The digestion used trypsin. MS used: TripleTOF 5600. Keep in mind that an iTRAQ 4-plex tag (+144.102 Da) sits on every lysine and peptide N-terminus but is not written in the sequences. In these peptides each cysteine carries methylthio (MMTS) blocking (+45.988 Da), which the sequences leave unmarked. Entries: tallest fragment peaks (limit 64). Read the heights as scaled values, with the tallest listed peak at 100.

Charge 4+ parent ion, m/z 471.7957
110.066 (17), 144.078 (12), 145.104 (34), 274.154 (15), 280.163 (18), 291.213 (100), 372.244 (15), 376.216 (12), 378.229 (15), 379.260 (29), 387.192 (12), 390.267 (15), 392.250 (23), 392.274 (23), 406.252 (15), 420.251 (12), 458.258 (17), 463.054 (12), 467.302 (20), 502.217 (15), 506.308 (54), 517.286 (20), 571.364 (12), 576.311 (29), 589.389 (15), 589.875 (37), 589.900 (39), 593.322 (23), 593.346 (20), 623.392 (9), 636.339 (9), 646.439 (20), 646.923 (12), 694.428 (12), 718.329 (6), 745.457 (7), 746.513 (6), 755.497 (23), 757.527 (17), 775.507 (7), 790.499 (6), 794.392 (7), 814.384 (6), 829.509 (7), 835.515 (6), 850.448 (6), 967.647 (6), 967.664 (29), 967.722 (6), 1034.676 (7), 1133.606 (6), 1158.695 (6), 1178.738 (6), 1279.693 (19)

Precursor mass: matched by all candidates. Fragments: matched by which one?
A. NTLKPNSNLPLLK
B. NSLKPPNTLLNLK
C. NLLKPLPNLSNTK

C, NLLKPLPNLSNTK.

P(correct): 98%
Peak labels: 291.213: y1, 506.308: y3, 593.346: y4, 757.527: b4, 379.260: b4++, 967.647: b6, 1178.738: b8, 589.875: b8++, 576.311: y4-NH3, 467.302: b3-H2O